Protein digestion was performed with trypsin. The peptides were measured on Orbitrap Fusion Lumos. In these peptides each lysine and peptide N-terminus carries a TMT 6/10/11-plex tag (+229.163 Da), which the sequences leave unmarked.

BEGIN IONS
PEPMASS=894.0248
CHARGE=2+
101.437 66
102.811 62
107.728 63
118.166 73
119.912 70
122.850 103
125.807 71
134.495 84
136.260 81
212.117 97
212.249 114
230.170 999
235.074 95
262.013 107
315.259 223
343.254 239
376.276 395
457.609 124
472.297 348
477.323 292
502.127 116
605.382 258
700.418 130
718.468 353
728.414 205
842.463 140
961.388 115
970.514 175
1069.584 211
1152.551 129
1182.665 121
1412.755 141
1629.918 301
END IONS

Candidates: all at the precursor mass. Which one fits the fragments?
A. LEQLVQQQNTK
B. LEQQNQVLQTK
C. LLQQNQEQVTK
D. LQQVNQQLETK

Option: B; peptide: LEQQNQVLQTK. The b and y ions that match come to 4 for A, 11 for B, 3 for C and 3 for D.

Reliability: 99%
Ion assignments:
- 376.276: y1 +K
- 477.323: y2 +T
- 605.382: y3 +Q
- 718.468: y4 +L
- 343.254: b1 +L
- 472.297: b2 +E
- 728.414: b4 +QQ
- 842.463: b5 +N
- 970.514: b6 +Q
- 1069.584: b7 +V
- 1182.665: b8 +L
- 315.259: a1
- 700.418: a4
- 230.170: intact tag